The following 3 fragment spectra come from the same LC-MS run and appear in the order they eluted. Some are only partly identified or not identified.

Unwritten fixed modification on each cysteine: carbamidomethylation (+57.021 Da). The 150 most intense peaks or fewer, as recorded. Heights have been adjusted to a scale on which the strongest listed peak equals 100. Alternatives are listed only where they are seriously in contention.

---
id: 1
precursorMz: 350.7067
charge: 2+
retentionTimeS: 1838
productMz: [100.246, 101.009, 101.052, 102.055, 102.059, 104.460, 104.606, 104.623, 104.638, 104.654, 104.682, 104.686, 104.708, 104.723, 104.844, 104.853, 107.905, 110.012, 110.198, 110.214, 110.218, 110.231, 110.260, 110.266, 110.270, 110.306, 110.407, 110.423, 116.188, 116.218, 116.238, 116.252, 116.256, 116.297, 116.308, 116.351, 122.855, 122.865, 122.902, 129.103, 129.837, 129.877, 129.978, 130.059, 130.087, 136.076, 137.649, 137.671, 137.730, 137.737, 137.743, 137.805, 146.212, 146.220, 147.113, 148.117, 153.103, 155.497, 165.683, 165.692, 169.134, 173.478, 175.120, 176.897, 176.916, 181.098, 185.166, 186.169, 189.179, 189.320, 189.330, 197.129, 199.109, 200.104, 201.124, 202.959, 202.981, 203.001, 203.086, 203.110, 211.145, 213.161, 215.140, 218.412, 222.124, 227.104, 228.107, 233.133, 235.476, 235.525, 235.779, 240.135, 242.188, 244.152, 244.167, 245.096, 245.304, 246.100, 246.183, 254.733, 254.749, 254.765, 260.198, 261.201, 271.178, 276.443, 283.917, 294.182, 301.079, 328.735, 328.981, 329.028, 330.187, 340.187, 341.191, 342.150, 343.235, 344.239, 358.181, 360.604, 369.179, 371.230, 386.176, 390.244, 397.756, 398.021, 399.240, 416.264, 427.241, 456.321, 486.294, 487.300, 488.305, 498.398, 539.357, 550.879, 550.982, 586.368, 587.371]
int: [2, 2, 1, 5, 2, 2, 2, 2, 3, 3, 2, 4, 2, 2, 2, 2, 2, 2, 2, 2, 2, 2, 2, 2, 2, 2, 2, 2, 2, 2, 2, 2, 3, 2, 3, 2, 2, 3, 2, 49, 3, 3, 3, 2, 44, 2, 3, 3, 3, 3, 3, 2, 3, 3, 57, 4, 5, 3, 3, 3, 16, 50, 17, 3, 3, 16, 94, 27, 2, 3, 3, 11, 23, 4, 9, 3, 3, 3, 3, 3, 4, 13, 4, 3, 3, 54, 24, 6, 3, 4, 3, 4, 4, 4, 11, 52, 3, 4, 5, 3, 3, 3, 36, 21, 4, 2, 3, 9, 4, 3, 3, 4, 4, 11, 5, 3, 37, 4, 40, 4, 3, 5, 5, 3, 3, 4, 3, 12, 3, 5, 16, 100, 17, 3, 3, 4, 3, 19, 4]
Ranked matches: unassigned
Measured neutral mass: 699.399 Da

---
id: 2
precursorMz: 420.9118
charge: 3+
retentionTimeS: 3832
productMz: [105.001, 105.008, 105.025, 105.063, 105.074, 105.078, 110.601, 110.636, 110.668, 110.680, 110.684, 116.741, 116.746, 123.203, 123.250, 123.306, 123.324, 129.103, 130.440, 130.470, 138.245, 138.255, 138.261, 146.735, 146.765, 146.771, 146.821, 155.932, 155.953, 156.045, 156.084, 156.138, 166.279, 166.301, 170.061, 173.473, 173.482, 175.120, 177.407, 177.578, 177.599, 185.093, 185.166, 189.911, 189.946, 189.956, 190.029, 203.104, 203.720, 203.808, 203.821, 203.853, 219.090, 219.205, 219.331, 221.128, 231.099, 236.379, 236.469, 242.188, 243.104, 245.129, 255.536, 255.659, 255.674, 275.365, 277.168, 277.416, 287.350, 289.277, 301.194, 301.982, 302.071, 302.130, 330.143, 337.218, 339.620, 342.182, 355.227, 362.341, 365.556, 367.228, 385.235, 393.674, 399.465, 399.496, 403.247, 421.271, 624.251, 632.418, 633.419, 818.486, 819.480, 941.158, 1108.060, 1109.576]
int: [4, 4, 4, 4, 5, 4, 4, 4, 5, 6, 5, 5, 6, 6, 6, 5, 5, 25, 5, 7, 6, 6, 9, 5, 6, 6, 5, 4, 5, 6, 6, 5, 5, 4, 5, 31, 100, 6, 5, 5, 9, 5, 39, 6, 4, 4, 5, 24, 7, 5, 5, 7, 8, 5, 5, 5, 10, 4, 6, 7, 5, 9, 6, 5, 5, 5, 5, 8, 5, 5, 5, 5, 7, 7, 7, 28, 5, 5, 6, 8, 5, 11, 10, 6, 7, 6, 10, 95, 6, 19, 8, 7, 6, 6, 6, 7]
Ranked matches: none found
Measured neutral mass: 1259.714 Da

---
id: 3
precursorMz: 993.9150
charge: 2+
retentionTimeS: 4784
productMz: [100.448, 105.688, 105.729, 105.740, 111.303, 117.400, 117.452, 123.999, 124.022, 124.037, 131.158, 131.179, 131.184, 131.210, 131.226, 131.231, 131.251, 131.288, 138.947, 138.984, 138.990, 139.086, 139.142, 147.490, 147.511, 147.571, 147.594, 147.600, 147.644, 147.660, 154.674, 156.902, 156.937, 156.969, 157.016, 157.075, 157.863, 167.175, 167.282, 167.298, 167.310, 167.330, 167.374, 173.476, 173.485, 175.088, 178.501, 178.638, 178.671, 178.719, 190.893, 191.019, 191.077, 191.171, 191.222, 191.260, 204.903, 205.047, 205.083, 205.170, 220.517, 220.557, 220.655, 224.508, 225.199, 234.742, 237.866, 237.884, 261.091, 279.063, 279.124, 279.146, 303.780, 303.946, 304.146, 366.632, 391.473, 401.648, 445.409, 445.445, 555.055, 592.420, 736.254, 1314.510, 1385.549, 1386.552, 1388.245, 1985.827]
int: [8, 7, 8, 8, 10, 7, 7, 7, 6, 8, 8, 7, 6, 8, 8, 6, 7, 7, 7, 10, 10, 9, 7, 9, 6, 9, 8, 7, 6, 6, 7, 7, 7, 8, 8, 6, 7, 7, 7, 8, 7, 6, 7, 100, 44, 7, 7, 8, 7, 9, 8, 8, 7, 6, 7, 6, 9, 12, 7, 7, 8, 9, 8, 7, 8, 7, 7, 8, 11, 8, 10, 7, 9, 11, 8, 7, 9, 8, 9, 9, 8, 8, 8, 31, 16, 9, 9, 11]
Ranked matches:
- MEIDLACECDFDEIAR, probability 60%
Measured neutral mass: 1985.815 Da
Assignments:
* 1314.510 = y10+
* 1385.549 = y11+ +A
* 261.091 = b2+ +ME
* 1386.552 = y11+ isotope

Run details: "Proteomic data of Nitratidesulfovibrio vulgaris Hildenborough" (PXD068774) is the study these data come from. The sample was prepared from Nitratidesulfovibrio vulgaris str. Hildenborough. Sample conditions: strain: Hildenborough DSM 644; material: whole cell pellet; treatment: no sulfamethoxazole; dose: 0 µM; medium: hydrogen, acetate, sulfate; time: day 31, late stationary phase; extract: tryptic digest of crude extract. The proteins had been digested by trypsin. Instrument used: Orbitrap Fusion. Fragmentation used: HCD.